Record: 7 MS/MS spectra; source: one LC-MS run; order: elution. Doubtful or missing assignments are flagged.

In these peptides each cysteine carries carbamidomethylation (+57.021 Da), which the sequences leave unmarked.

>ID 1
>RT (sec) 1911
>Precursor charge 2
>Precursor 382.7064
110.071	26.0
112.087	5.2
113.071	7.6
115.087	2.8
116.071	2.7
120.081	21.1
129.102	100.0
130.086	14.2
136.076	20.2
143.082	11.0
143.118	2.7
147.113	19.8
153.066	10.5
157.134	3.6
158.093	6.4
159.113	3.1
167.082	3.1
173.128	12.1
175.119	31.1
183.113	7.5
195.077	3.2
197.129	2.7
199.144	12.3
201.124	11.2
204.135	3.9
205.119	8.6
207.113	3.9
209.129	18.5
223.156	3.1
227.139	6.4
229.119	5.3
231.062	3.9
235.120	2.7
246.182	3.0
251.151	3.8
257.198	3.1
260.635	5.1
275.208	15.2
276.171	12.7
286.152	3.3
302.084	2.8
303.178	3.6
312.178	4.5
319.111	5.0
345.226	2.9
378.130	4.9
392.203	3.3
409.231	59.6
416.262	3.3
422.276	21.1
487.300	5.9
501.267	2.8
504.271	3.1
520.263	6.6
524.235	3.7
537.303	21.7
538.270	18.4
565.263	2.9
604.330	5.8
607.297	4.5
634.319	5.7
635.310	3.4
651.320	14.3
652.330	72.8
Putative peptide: no peptide assigned

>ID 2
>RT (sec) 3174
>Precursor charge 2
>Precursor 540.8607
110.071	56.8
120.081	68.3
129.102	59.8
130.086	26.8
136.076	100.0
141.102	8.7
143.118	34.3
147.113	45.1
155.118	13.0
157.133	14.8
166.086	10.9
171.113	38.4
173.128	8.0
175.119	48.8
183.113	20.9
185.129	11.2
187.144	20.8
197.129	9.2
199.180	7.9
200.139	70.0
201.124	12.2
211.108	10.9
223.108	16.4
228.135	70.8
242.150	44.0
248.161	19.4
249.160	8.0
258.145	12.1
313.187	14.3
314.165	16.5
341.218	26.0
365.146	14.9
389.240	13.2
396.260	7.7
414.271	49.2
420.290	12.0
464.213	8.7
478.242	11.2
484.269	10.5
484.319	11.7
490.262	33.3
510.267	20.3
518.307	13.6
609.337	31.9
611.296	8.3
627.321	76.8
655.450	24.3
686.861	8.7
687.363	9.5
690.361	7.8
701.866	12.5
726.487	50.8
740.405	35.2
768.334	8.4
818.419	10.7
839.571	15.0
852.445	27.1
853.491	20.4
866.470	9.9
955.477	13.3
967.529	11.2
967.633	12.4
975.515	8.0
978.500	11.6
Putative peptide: LGALAIKPGLK, probability 99%
Formula: C51H93N13O12
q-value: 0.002
Ions assigned:
- 129.102: y1-H2O
- 130.086: y1-NH3
- 143.118: a2
- 147.113: y1
- 171.113: b2
- 242.150: b3
- 313.187: GALA internal
- 396.260: y4-H2O
- 414.271: y4
- 420.290: y8(2+)
- 484.319: y10(2+)
- 655.450: y6
- 726.487: y7
- 839.571: y8
- 967.633: y10

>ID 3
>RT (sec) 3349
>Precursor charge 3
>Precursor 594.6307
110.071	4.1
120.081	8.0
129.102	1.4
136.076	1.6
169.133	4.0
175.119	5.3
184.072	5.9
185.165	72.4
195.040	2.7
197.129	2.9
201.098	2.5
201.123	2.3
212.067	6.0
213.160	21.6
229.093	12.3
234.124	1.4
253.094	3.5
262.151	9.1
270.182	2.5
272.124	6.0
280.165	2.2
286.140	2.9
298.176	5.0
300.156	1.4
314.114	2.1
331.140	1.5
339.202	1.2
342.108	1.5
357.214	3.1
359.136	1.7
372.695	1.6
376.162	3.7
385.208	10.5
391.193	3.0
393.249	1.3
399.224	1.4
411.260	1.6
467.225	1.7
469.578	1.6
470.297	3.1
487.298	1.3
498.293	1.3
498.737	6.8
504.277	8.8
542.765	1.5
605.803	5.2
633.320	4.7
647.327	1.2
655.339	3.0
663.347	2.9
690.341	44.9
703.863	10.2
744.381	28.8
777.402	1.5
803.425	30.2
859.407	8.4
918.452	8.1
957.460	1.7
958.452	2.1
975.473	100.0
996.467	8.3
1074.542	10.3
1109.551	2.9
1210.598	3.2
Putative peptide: NNFPVTLHDPCNVVR, probability 99%
Formula: C77H120N24O23S
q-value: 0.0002
Ions assigned:
- 110.071: imm. H
- 120.081: imm. F
- 175.119: y1
- 201.098: a2
- 212.067: b2-NH3
- 229.093: b2
- 280.165: PVT-H2O internal
- 298.176: PVT internal
- 359.136: b3-NH3
- 372.695: y6(2+)
- 376.162: b3
- 411.260: PVTL internal
- 467.225: TLHD internal
- 469.578: y12(3+)
- 487.298: y4
- 498.737: y8(2+)
- 605.803: y10(2+)
- 647.327: y5
- 655.339: y11(2+)
- 663.347: PVTLHD internal
- 703.863: y12(2+)
- 744.381: y6
- 777.402: y13(2+)
- 859.407: y7
- 996.467: y8
- 1109.551: y9
- 1210.598: y10
Probably mixed in: LVGDIGELESR [z=2] - b2 213.160, y2 262.151, b3 270.182, b4 385.208, y3 391.193, b5 498.293, y4 504.277, y5 633.320, y6 690.341, y7 803.425, y8 918.452, y9 975.473, y10 1074.542

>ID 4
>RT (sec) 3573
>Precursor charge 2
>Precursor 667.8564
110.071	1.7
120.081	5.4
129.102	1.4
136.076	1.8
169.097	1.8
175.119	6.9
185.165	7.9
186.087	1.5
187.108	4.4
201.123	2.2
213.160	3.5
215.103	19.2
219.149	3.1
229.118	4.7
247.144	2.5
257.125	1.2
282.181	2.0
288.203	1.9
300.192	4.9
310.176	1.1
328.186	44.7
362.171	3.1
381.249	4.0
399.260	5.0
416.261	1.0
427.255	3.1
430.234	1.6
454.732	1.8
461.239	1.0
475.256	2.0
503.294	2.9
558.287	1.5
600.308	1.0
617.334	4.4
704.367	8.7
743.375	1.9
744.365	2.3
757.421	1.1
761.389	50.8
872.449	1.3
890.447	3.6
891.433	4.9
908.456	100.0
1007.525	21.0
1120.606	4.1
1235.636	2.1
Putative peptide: VDLVFGSNSQLR, probability 99%
Formula: C58H95N17O19
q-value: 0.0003
Ions assigned:
- 120.081: imm. F
- 175.119: y1
- 185.165: LV-CO internal
- 187.108: a2
- 201.123: DL-CO internal
- 213.160: LV internal
- 215.103: b2
- 219.149: VF-CO internal
- 229.118: DL internal
- 247.144: VF internal
- 288.203: y2
- 300.192: a3
- 310.176: b3-H2O
- 328.186: b3
- 399.260: a4
- 416.261: y3
- 427.255: b4
- 454.732: y8(2+)
- 475.256: DLVF internal
- 503.294: y4
- 600.308: y5-NH3
- 617.334: y5
- 704.367: y6
- 743.375: y7-H2O
- 744.365: y7-NH3
- 761.389: y7
- 890.447: y8-H2O
- 891.433: y8-NH3
- 908.456: y8
- 1007.525: y9
- 1120.606: y10
- 1235.636: y11

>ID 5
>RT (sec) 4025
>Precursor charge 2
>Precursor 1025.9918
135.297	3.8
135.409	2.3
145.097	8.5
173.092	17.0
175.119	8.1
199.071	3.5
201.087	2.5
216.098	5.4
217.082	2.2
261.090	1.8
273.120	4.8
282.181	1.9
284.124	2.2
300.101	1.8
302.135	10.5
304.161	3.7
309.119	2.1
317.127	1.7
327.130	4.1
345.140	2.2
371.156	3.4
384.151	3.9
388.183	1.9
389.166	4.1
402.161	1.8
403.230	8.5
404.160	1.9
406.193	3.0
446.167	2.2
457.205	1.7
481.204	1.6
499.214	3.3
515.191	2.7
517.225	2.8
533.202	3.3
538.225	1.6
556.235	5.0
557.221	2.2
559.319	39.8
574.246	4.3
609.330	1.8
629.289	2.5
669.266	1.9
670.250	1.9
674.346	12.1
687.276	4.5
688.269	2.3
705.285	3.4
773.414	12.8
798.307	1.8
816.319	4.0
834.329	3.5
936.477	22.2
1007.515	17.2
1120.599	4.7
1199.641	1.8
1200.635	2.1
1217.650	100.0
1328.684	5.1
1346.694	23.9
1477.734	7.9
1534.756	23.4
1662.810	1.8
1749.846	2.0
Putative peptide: TAESQGMEPLAYVDGVVER, probability 99%
Formula: C87H139N23O32S
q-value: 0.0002
Ions assigned:
- 145.097: a2
- 173.092: b2
- 175.119: y1
- 199.071: ES-H2O internal
- 201.087: AE internal
- 216.098: SQ internal
- 217.082: ES internal
- 261.090: ME internal
- 273.120: SQG internal
- 282.181: PLA internal
- 284.124: b3-H2O
- 302.135: b3
- 304.161: y2
- 317.127: QGM internal
- 327.130: ESQ-H2O internal
- 345.140: ESQ internal
- 371.156: b4-H2O
- 389.166: b4
- 402.161: ESQG internal
- 403.230: y3
- 404.160: SQGM internal
- 446.167: QGME internal
- 499.214: b5-H2O
- 517.225: b5
- 556.235: b6-H2O
- 557.221: b6-NH3
- 559.319: y5
- 574.246: b6
- 609.330: y11(2+)
- 674.346: y6
- 687.276: b7-H2O
- 705.285: b7
- 773.414: y7
- 816.319: b8-H2O
- 834.329: b8
- 936.477: y8
- 1007.515: y9
- 1120.599: y10
- 1199.641: y11-H2O
- 1200.635: y11-NH3
- 1217.650: y11
- 1328.684: y12-H2O
- 1346.694: y12
- 1477.734: y13
- 1534.756: y14
- 1662.810: y15
- 1749.846: y16

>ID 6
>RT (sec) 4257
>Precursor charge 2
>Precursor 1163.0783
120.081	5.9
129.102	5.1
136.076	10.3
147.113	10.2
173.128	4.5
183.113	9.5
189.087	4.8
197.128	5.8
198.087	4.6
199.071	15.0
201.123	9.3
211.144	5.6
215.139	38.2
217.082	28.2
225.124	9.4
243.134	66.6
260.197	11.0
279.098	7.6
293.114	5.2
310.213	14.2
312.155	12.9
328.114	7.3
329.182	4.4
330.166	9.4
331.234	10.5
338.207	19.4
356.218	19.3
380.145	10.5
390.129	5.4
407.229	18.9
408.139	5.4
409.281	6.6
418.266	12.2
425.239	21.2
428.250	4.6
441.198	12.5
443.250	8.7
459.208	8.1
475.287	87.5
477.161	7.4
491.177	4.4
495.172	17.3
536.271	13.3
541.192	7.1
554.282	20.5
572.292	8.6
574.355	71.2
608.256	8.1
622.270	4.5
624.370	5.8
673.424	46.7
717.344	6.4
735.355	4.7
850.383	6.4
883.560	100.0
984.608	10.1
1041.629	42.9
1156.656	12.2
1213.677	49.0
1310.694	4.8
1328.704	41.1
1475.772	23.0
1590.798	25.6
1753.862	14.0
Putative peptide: ELLSEYDFDGDGTPIVVGSALK, probability 99%
Formula: C104H161N23O37
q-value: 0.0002
Ions assigned:
- 120.081: imm. F
- 129.102: y1-H2O
- 136.076: imm. Y
- 147.113: y1
- 173.128: LS-CO internal
- 183.113: LS-H2O internal
- 189.087: SE-CO internal
- 199.071: SE-H2O internal
- 201.123: LS internal
- 211.144: PI internal
- 215.139: a2
- 217.082: SE internal
- 225.124: b2-H2O
- 243.134: b2
- 260.197: y2
- 279.098: YD internal
- 293.114: EY internal
- 310.213: PIV internal
- 312.155: LSE-H2O internal
- 329.182: GSAL internal
- 330.166: LSE internal
- 331.234: y3
- 338.207: b3-H2O
- 356.218: b3
- 380.145: SEY internal
- 390.129: EYD-H2O internal
- 408.139: EYD internal
- 409.281: PIVV internal
- 418.266: y4
- 425.239: b4-H2O
- 443.250: b4
- 475.287: y5
- 495.172: SEYD internal
- 541.192: YDFD internal
- 554.282: b5-H2O
- 572.292: b5
- 574.355: y6
- 673.424: y7
- 717.344: b6-H2O
- 735.355: b6
- 850.383: b7
- 883.560: y9
- 984.608: y10
- 1041.629: y11
- 1156.656: y12
- 1213.677: y13
- 1310.694: y14-H2O
- 1328.704: y14
- 1475.772: y15
- 1590.798: y16
- 1753.862: y17

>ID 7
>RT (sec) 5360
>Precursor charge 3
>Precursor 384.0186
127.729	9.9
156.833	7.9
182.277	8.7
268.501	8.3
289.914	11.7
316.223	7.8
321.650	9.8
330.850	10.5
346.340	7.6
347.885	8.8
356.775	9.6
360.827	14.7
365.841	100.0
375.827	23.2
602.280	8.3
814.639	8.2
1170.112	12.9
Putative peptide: not identified

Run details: The sample was digested using trypsin. Data were collected with HCD fragmentation on Orbitrap Exploris 480.